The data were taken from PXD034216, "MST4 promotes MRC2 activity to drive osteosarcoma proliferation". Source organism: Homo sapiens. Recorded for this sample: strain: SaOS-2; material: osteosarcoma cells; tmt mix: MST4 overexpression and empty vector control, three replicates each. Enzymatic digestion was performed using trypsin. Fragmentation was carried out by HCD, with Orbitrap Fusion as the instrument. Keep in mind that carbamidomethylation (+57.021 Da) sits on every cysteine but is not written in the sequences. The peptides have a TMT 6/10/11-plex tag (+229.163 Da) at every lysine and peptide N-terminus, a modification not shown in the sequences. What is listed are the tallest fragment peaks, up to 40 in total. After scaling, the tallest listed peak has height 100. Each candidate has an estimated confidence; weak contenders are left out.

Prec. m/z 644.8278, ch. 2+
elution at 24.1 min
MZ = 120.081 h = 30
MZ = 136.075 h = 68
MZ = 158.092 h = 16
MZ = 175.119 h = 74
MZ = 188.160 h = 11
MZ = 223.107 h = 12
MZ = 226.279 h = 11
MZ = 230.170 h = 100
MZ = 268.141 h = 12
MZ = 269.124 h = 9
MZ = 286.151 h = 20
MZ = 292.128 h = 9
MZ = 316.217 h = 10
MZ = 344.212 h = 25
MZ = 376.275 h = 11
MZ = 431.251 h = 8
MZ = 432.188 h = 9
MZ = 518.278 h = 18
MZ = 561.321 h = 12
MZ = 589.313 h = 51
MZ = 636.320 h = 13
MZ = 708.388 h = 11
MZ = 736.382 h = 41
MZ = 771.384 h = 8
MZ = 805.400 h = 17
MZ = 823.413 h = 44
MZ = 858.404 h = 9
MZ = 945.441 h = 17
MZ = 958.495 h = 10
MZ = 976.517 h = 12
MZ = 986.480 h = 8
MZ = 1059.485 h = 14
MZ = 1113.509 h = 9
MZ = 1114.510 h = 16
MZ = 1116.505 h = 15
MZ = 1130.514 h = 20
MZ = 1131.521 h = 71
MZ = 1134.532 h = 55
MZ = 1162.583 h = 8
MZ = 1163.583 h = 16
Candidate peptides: {"NSSAFSYQR": 0.99}
PTMs: only the fixed ones
Theoretical neutral mass: 1287.6411 Da
Error: -0.0 ppm
Bond coverage: 8 of 8
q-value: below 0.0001
Protein match: Condensin-2 complex subunit D3 (NCAPD3, P42695)
Protein positions: 506-514
Order taken from the database: none
Assigned peaks: tag ion at 230.170, y(1) at 175.119, Imm-Y at 136.075, b(4) at 589.313, b(6) at 823.413, b(5) at 736.382, Imm-F at 120.081, b(1) at 344.212, y(2)-NH3 at 286.151, b(3) at 518.278, b(6)-H2O at 805.400, y(8) at 945.441, y(1)-NH3 at 158.092, prec-NH3++ at 636.320, a(4) at 561.321, a(5) at 708.388, a(1) at 316.217, internal YQ at 292.128, y(7) at 858.404, b(7) at 986.480, y(6) at 771.384, b(2) at 431.251